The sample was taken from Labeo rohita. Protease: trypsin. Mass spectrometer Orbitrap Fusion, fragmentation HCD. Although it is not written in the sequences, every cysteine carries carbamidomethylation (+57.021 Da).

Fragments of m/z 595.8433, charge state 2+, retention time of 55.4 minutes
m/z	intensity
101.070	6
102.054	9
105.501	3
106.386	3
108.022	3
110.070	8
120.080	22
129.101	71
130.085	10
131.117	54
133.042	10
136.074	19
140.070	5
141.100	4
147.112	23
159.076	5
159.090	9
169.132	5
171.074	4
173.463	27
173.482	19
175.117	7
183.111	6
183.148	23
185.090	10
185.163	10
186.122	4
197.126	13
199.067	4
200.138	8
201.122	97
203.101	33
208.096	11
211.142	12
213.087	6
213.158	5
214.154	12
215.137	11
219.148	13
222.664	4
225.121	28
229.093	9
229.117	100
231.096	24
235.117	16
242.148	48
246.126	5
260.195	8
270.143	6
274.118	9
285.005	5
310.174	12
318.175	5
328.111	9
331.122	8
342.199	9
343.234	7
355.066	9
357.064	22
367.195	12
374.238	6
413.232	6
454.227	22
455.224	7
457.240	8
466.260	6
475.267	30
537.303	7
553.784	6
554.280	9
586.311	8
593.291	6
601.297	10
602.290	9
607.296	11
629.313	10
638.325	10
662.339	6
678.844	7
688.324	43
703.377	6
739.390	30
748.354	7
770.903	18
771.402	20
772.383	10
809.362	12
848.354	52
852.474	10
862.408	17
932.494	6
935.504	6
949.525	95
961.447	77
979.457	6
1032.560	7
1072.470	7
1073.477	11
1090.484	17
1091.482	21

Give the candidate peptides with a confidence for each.
LQPLTTYNIK [0.99]

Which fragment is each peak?
- Q immonium, 101.070
- y1-H2O, 129.101
- y1-NH3, 130.085
- Y immonium, 136.074
- y1, 147.112
- a2, 214.154
- b2-NH3, 225.121
- b2, 242.148
- y2, 260.195
- y3, 374.238
- y8-H2O++, 466.260
- y8++, 475.267
- y4, 537.303
- y6, 739.390
- y7, 852.474
- y8-NH3, 932.494
- y8, 949.525
Probably mixed in: VELCSFSGYK (2+), giving b2 229.117, y2 310.174, b3 342.199, y3 367.195, y4 454.227, y5 601.297, y6 688.324, y7 848.354, y9 1090.484